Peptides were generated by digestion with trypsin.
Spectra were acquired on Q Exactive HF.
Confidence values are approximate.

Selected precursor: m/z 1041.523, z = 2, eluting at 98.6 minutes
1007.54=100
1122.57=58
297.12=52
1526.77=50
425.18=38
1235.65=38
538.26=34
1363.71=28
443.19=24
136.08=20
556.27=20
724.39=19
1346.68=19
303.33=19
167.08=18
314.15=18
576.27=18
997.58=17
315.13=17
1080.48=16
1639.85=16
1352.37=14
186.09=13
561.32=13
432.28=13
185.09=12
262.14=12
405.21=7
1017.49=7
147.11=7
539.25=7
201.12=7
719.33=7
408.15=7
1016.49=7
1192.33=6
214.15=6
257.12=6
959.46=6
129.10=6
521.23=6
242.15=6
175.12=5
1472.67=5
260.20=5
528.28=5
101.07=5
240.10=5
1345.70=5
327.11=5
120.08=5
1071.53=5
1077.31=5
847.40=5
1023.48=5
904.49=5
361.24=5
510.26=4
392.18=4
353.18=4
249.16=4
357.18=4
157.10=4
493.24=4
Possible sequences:
#1 EGQQLYQIDPSVYEATLK: firm
Elemental formula: C93H144N22O32
Theoretical neutral mass: 2081.0317 Da
Bond coverage: 13 of 17
Neutral mass: 2081.031 Da
Order not shown by the fragments: E1-Q3, P10-V12
Explained peaks: {"101.07": "imm Q", "129.10": "y(1)-H2O", "136.08": "imm Y", "147.11": "y(1)", "157.10": "int. PS-CO", "167.08": "int. PS-H2O", "185.09": "int. PS", "186.09": "int. GQ", "214.15": "int. QL-CO", "242.15": "int. QL", "257.12": "int. QQ", "260.20": "y(2)", "297.12": "b(3)-H2O", "314.15": "int. GQQ", "315.13": "b(3)", "357.18": "int. QID", "361.24": "y(3)", "392.18": "int. VYE", "405.21": "int. QLY", "425.18": "b(4)-H2O", "432.28": "y(4)", "443.19": "b(4)", "528.28": "a(5)", "538.26": "b(5)-H2O", "539.25": "b(5)-NH3", "556.27": "b(5)", "561.32": "y(5)", "576.27": "int. PSVYE", "719.33": "b(6)", "724.39": "y(6)", "847.40": "b(7)", "1007.54": "y(9)", "1122.57": "y(10)", "1235.65": "y(11)", "1345.70": "y(12)-H2O", "1346.68": "y(12)-NH3", "1363.71": "y(12)", "1526.77": "y(13)", "1639.85": "y(14)"}